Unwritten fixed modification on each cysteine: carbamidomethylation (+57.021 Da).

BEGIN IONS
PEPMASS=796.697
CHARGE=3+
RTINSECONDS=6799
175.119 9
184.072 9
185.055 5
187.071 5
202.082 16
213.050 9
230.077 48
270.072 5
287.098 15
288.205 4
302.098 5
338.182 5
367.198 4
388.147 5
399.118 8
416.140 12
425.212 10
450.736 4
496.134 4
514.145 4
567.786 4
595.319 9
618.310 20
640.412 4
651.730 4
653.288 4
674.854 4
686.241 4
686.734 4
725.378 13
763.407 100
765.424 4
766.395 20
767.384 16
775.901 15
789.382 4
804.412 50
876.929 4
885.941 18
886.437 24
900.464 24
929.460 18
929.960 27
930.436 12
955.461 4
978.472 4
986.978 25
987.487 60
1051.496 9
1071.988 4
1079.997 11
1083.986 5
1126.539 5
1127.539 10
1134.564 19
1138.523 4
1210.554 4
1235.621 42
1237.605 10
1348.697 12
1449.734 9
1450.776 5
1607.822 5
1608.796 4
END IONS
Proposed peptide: NDGEDSYGTTITFSHPAGLSYR (0.99)
Monoisotopic mass: 2387.0666 Da
Bond coverage: 17 of 21
From protein: Integrin alpha-X (ITGAX, P20702)
Protein positions: 809-830
Observed mass: 2387.069 Da
Residues the ladder does not order: N1-D2, F13-S14, P16-A17, G18-L19
Assignments:
ion	m/z
y7	763.407
y15²⁺	804.412
b2	230.077
y11	1235.621
y17²⁺ M+1	929.960
y18²⁺	986.978
y16²⁺ M+1	886.437
y8	900.464
y11²⁺	618.310
y10	1134.564
y16²⁺	885.941
y17²⁺	929.460
a2	202.082
y14-NH3²⁺	767.384
b3	287.098
y14²⁺	775.901
y13²⁺	725.378
b4	416.140
y12	1348.697
y20²⁺	1079.997
y3	425.212
b2-NH3	213.050
y13	1449.734
y19²⁺	1051.496
y5	595.319
y1	175.119
b4-NH3	399.118
y2	338.182
b3-NH3	270.072
int. DGE	302.098
int. GE	187.071
a4	388.147
y15	1607.822
y16-H2O²⁺	876.929
b5-NH3	514.145
y12²⁺	674.854
y8²⁺	450.736
y10²⁺	567.786

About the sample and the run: The sample was taken from Homo sapiens. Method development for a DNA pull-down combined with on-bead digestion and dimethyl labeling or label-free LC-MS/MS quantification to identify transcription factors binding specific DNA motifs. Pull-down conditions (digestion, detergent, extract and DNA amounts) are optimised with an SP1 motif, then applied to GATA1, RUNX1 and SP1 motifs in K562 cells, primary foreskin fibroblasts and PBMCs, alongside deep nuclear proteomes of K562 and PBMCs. Conditions of this sample: material: peripheral blood mononuclear cell nuclear extract; treatment: none (nuclear proteome); extract: nuclear extract, FASP digest; method: label-free, SAX fractionation; fraction: SAX pH 4. The data were collected using HCD fragmentation.